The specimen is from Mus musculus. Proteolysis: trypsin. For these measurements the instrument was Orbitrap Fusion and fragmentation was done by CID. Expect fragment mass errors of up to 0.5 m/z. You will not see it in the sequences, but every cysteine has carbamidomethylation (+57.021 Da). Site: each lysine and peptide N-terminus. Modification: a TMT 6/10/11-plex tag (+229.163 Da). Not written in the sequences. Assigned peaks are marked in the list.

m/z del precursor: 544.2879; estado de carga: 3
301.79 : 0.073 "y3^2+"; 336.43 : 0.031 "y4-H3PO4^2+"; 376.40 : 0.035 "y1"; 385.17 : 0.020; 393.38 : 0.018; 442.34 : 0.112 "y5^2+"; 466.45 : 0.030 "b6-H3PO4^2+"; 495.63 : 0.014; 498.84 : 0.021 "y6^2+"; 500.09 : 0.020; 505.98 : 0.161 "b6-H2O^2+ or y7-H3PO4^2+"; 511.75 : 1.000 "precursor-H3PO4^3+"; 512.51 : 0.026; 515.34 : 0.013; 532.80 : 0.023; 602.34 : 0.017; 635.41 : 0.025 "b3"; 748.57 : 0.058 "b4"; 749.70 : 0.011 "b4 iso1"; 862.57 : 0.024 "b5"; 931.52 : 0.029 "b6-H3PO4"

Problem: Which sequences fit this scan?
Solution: YEILNS(ph)PEK
Est. probability: 99%

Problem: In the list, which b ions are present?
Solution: b3, b4 and b5.

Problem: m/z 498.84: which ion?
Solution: At m/z 498.84 the ion is y6^2+, which denotes the last 6 residues (LNSPEK), charge 2+.